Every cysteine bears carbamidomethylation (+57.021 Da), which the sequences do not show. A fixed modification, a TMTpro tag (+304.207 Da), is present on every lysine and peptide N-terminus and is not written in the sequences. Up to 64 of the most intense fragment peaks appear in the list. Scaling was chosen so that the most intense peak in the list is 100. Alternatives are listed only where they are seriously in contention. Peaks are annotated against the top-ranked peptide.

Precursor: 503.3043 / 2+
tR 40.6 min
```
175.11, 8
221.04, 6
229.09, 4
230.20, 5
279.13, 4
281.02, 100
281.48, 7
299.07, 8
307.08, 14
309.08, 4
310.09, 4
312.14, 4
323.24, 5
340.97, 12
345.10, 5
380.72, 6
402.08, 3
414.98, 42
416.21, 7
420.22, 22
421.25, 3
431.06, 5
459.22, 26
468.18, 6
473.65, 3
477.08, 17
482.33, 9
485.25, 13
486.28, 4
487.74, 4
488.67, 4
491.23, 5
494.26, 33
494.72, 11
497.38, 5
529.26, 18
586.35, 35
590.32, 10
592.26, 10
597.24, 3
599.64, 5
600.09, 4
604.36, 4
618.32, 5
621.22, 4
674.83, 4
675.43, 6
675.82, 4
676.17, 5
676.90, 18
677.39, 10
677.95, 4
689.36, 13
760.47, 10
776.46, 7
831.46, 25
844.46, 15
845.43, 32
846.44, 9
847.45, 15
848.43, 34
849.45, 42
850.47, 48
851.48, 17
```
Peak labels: 175.11: y1 +R, 586.35: y6, 420.22: b1 +D, 491.23: b2 +A, 590.32: b3 +V, 689.36: b4 +V, 760.47: b5 +A, 831.46: b6 +A, 229.09: y2-17, 299.07: y3-18, 494.26: parent-18^2, 421.25: b1 M+1
Sequence: DAVVAAR 60%; alternatively DGLAVAR 10%; alternatively anything else 30%
The fragments do not clearly separate these candidates.
Measured neutral mass: 1004.594 Da

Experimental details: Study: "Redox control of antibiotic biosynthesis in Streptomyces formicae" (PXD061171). Source species: Streptomyces formicae. Sample conditions: material: whole-cell biomass; medium: SFM agar; time: 5 days growth. The peptides result from digestion with trypsin. Instrument: Orbitrap Eclipse (fragmentation by CID). Fragment m/z values are accurate only to about 0.5.